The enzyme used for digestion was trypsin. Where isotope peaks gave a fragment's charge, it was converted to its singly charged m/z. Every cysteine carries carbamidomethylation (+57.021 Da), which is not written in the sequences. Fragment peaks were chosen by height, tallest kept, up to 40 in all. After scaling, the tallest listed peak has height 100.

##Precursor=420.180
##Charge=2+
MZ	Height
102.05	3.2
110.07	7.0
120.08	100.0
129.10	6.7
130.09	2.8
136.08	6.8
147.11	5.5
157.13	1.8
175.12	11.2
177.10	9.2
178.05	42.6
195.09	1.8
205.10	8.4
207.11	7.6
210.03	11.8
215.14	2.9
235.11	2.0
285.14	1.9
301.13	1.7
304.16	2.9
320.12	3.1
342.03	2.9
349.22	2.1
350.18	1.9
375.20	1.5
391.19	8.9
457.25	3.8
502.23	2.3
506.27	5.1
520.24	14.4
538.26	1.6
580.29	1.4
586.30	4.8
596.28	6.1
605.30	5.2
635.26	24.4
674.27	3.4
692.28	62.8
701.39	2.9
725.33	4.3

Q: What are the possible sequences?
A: FGDESER (0.99)

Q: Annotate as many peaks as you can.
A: 175.12 -> y1, 304.16 -> y2, 391.19 -> y3, 520.24 -> y4, 635.26 -> y5, 692.28 -> y6, 205.10 -> b2, 320.12 -> b3, 502.23 -> y4-18, 674.27 -> y6-18, 177.10 -> a2, 102.05 -> imm E, 120.08 -> imm F

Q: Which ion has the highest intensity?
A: The signal at m/z 120.08 corresponds to imm F, namely the immonium ion of phenylalanine.

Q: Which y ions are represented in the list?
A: y1, y2, y3, y4, y5 and y6.

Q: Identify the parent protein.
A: Polyadenylate-binding protein RBP47 isoform X2 (LOC104241376, A0A1U7XYB5, Nicotiana sylvestris), residues 229 to 235 (other genes whose proteins hold it: 3).